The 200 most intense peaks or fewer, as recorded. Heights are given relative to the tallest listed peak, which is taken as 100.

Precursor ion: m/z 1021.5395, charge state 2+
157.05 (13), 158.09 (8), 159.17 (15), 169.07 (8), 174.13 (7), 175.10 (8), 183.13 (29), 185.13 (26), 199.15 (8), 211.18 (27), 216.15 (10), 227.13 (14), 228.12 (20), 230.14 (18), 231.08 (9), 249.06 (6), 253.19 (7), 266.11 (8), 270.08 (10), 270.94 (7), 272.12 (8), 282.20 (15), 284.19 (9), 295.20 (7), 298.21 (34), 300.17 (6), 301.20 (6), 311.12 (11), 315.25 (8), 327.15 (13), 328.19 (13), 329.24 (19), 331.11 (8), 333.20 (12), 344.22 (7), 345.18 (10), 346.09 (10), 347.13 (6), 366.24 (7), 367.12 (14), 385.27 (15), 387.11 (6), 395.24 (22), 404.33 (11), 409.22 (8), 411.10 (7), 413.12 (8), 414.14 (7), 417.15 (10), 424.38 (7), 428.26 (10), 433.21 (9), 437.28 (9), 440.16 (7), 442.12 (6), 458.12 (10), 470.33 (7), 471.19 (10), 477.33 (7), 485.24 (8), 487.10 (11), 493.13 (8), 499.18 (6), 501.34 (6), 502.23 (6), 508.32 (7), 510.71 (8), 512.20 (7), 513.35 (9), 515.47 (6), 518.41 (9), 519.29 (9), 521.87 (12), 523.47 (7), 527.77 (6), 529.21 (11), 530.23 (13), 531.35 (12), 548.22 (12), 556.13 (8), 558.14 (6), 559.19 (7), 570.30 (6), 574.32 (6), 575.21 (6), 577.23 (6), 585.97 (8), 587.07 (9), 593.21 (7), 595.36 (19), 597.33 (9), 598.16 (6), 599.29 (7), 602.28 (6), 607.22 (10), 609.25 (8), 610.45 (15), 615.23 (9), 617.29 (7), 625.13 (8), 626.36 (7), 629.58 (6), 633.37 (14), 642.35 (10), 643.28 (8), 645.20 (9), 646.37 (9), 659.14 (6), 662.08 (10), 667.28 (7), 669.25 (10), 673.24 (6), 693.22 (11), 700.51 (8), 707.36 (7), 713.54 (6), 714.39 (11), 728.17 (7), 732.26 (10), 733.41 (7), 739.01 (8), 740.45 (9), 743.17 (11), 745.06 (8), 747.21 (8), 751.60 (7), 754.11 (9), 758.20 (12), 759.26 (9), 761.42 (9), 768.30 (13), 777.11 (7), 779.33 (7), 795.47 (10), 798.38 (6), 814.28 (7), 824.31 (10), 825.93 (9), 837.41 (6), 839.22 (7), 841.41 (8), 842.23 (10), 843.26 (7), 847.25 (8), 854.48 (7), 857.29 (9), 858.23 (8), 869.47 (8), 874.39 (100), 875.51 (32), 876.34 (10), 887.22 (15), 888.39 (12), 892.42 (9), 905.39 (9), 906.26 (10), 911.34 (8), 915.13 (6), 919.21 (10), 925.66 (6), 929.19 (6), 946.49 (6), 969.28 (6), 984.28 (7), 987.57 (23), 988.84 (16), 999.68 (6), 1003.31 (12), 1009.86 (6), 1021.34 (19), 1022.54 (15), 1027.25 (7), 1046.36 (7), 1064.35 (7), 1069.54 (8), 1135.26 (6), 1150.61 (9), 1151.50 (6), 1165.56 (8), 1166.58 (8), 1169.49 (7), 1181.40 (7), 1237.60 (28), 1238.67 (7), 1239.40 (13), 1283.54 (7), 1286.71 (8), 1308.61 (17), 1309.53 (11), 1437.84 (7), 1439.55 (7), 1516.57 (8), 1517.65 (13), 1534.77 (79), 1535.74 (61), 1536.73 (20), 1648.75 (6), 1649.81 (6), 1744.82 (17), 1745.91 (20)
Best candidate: ALLPLPEASYLPSC[Carbamidomethyl]QLNR
Match confidence: 99%
Elemental formula: C91H148N24O27S
Calculated mass: 2041.0666 Da
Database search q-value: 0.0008
Protein: CST complex subunit CTC1 (CTC1, Q2NKJ3)
Location: 571-588
Interpreted peaks: a2 or y1-18 at 157.05 | y1 at 175.10 | b2 at 185.13 | y2-17 at 272.12 | b3 at 298.21 | b4 at 395.24 | b5 at 508.32 | y4 at 530.23 | y7 at 874.39 | y7 iso1 at 875.51 | b9 at 892.42 | y8 at 987.57 | y9 at 1150.61 | y9 iso1 at 1151.50 | y10 at 1237.60 | y10 iso1 at 1238.67 | y11 at 1308.61 | y11 iso1 at 1309.53 | y13 at 1534.77 | y13 iso1 at 1535.74 | y15 at 1744.82 | y15 iso1 at 1745.91

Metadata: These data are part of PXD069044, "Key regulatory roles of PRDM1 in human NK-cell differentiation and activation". Taxon: Homo sapiens. Recorded for this sample: material: primary NK cells; treatment: feeder cell co-culture; time: 28 days. The digesting enzyme was trypsin. Fragmentation was carried out by HCD, with Orbitrap Fusion Lumos as the instrument. Expect fragment mass errors of up to 0.5 m/z.